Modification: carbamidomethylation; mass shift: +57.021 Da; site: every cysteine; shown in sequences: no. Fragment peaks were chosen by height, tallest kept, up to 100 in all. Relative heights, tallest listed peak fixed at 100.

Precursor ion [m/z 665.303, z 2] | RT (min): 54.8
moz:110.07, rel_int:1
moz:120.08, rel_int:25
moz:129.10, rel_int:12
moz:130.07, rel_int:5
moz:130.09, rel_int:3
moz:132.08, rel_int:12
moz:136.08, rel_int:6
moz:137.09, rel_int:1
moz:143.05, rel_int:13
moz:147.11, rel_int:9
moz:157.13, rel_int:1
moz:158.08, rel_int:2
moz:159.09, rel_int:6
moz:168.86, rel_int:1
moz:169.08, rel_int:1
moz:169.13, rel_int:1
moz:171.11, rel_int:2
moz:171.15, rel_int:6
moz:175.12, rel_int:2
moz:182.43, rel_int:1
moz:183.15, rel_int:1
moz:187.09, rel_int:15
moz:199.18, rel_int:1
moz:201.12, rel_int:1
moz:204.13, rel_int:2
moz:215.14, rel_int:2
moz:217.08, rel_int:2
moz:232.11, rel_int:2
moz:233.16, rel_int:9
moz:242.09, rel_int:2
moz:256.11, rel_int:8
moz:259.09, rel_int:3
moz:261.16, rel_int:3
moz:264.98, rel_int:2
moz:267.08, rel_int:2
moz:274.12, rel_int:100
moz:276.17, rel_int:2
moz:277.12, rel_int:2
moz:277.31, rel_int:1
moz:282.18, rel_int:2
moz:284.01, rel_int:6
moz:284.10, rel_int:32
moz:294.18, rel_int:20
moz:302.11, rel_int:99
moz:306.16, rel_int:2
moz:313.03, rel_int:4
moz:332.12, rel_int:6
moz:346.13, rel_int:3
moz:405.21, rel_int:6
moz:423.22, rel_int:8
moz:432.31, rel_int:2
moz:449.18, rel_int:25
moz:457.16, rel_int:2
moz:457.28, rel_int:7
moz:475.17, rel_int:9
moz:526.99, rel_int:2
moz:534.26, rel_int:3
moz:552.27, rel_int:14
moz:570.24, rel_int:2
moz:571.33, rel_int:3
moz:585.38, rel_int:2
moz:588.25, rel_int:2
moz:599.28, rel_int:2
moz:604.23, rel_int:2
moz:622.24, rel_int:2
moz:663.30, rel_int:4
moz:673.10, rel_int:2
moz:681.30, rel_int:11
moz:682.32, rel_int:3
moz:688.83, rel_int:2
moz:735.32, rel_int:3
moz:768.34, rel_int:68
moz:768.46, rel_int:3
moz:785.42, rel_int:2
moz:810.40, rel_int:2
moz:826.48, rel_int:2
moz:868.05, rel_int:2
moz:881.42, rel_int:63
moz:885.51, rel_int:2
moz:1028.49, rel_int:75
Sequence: DWFLSEEEFK - confident, 99%
Modifications: none; Elemental formula: C63H84N12O20; Theoretical neutral mass: 1328.5925 Da; Backbone bonds with an ion: 8 of 9; Organism: Homo sapiens; Measured neutral mass: 1328.591 Da; Order taken from the database: D1-W2
Matched peaks:
274.12: a2
302.11: b2
1028.49: y8
768.34: y6
881.42: y7
284.10: b2-H2O
120.08: F immonium
449.18: b3
294.18: y2
552.27: y4
129.10: y1-H2O
681.30: y5
233.16: int FL-CO
147.11: y1
475.17: int SEEE
423.22: y3
405.21: y3-H2O
159.09: W immonium
663.30: y5-H2O
534.26: y4-H2O
346.13: int SEE
130.09: y1-NH3
259.09: int EE
261.16: int FL
276.17: y2-H2O
599.28: y9-NH3(2+)
277.12: int EF
217.08: int SE
201.12: int LS

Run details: The sample is from Homo sapiens. The enzyme used for digestion was trypsin. For these spectra the fragmentation method was HCD.